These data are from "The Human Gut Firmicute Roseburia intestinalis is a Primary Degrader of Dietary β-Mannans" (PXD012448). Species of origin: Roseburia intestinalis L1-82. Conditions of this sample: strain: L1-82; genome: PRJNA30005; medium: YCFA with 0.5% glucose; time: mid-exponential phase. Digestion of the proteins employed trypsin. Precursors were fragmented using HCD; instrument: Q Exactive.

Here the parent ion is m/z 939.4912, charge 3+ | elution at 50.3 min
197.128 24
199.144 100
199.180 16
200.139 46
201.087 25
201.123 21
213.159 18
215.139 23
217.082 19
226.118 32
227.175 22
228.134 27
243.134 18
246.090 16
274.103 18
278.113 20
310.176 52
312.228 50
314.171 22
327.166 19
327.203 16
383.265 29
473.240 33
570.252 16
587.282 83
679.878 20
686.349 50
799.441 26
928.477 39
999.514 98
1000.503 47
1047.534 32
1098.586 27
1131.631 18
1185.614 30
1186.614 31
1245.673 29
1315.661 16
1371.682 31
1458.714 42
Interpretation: VVLAKPQTYMNLSGESVAELVNYYK (prob. 99%)
Share of listed intensity explained: 92%
Cleavages seen: 16 of 24
Residues whose order the peaks leave open: K5-M10, G14-E15, Y24-K25
Annotation: 199.14 -> b2 | 999.51 -> y8 | 587.28 -> y4 | 310.18 -> y2 | 312.23 -> b3 | 686.35 -> y5 | 1000.50 -> b19-H2O^2 | 200.14 -> internal AK | 1458.71 -> y13 | 928.48 -> y7 | 473.24 -> y3 | 226.12 -> internal PQ | 1186.61 -> y10 iso1 | 1371.68 -> y12 | 1185.61 -> y10 | 383.27 -> b4 | 1245.67 -> b11 | 228.13 -> internal NL | 1098.59 -> y9 | 799.44 -> y6 | 201.09 -> internal AE | 215.14 -> internal EL-CO | 314.17 -> internal AEL | 201.12 -> internal LS | 278.11 -> internal NY | 679.88 -> b12^2 | 327.17 -> internal PQT | 217.08 -> internal ES | 243.13 -> internal EL | 213.16 -> internal VL | 274.10 -> internal SGE | 1131.63 -> b10 | 570.25 -> y4-NH3 | 246.09 -> internal MN | 327.20 -> internal LVN